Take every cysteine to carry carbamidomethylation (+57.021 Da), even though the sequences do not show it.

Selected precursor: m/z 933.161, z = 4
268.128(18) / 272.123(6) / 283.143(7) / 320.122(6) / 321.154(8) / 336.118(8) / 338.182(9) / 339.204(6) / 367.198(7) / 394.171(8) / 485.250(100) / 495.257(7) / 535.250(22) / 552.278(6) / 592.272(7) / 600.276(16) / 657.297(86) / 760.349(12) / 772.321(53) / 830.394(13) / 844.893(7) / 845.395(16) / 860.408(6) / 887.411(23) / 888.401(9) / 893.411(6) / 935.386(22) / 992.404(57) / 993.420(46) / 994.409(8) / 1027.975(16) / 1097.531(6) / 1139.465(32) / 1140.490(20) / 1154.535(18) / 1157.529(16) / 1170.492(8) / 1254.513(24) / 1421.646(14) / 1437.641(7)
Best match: GPQGHQGPAGPP(+15.99)GP(+15.99)PGP(+15.99)PGPP(+15.99)GVSGGGYDFGYDGDFYR
Confidence in the match: outside chance
Lower-ranked matches: GPQGHQGPAGP(+15.99)PGPP(+15.99)GP(+15.99)PGPP(+15.99)GVSGGGYDFGYDGDFYR - outside chance; GPQGHQGPAGP(+15.99)PGP(+15.99)PGPP(+15.99)GPP(+15.99)GVSGGGYDFGYDGDFYR - outside chance; GPQGHQGPAGP(+15.99)PGP(+15.99)P(+15.99)GPPGPP(+15.99)GVSGGGYDFGYDGDFYR - outside chance
Same sequence; the site is what is uncertain.
Measured neutral mass: 3728.615 Da
Assigned peaks (best match): y2 (338.182) | y3 (485.250) | y4 (600.276) | y5 (657.297) | y6 (772.321) | y7 (935.386) | y8 (992.404) | y9 (1139.465) | y10 (1254.513) | b3 (283.143) | b9 (830.394) | b10 (887.411) | b12 (1097.531) | b13 (1154.535) | b16 (1421.646) | b19^2+ (844.893) | b20^2+ (893.411) | b23^2+ (1027.975) | y2-17 (321.154) | internal GPP(+15.99) (268.128) | internal DFG (320.122) | internal GYD (336.118) | internal PP(+15.99)GV (367.198) | internal PP(+15.99)GP(+15.99)PG (535.250)

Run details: The sample comes from Homo sapiens. The study examines how intrinsic aging and photoaging change the proteomic composition of the human dermal extracellular matrix. Skin from six donors in two groups (likely young and aged) was sampled at the hip, the inner arm (sun-protected) and the forearm (sun-exposed). Each sample was split into sequential cellular, soluble ECM and insoluble ECM fractions, which were analysed separately. Cryo-milled skin was extracted step-wise into a cellular fraction (NaCl/CHAPS), a soluble ECM fraction (chaotrope) and an insoluble ECM fraction (CNBr digest). Each fraction was digested by FASP with trypsin and analysed by nanoLC C18 120-min gradient on an LTQ Orbitrap Velos with top-20 CID. Digestion protease: trypsin. Spectra were recorded on LTQ Orbitrap Velos using HCD fragmentation.